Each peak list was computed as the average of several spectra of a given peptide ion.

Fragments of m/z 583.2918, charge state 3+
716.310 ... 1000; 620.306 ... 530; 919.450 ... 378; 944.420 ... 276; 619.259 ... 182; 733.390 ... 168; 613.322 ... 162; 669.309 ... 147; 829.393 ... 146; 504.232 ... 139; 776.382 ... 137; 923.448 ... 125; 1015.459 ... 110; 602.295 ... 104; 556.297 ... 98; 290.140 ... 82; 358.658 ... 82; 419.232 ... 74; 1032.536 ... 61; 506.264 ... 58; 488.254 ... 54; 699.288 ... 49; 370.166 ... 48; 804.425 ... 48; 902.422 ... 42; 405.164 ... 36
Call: HLPASNLADLPDVDDR
Reliability: 0.99
Share of listed intensity explained: 87%
Bonds covered: 11 of 15
Order not shown by the fragments: H1-A4, D15-R16
Annotation: y_2 +DR at 290.14 | y_3 +D at 405.16 | y_4 +V at 504.23 | y_5 +D at 619.26 | y_6 +P at 716.31 | y_6++ at 358.66 | y_7 +L at 829.39 | y_8 +D at 944.42 | y_9 +A at 1015.46 | b_4 at 419.23 | b_5 +S at 506.26 | b_6 +N at 620.31 | b_7 +L at 733.39 | b_8 +A at 804.43 | b_9 +D at 919.45 | b_10 +L at 1032.54 | y_6-NH3 at 699.29 | b_5-H2O at 488.25 | b_6-H2O at 602.30 | b_9-NH3 at 902.42 | b_11-H2O++ at 556.30 | internal PASN at 370.17

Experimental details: The specimen is from Zea mays. How were the ions fragmented? By CID.